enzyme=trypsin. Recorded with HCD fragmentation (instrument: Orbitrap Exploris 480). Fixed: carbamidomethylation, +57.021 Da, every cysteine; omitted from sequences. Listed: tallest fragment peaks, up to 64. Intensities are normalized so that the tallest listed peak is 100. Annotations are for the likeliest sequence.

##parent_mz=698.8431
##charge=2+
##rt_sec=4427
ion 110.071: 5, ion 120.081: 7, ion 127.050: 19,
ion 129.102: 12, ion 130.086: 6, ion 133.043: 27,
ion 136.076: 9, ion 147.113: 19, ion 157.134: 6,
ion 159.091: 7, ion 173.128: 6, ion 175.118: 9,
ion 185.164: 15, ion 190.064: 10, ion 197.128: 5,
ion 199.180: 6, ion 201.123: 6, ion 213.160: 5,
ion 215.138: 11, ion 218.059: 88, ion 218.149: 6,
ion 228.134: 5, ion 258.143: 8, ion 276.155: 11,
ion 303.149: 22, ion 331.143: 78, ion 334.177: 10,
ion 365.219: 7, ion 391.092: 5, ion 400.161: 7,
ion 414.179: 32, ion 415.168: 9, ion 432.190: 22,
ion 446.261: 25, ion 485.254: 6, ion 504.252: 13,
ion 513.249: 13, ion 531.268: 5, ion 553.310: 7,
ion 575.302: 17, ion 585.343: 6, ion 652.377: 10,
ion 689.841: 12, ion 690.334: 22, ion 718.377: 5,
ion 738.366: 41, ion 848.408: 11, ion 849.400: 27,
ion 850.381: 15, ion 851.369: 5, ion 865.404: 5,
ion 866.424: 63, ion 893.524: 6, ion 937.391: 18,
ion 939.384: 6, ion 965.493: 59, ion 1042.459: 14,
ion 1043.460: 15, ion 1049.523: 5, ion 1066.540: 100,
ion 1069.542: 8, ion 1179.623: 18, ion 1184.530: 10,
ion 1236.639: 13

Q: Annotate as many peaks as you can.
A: 147.113 [y1], 276.155 [y2], 446.261 [y4], 575.302 [y5], 738.366 [y6], 866.424 [y7], 965.493 [y8], 1066.540 [y9], 1179.623 [y10], 1236.639 [y11], 218.059 [b2], 331.143 [b3], 432.190 [b4], 129.102 [y1-H2O], 130.086 [y1-NH3], 258.143 [y2-H2O], 848.408 [y7-H2O], 849.400 [y7-NH3], 414.179 [b4-H2O], 513.249 [b5-H2O], 133.043 [a1], 190.064 [a2], 303.149 [a3], 689.841 [precursor-H2O 2+], 690.334 [precursor-NH3 2+], 173.128 [TV-CO internal], 197.128 [LT-H2O internal], 201.123 [TV internal], 215.138 [LT internal], 228.134 [VQ internal], 136.076 [imm(Y)]

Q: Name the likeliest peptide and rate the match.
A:
1. CGLTVQYEGLEK (prob. 0.99)
Probable co-eluting peptide: ERPVAVCDDISCWSQNR (3+), giving 175.118 [y1], 504.252 [y4], 553.310 [b5], 652.377 [b6], 937.391 [y7], 1042.459 [b9]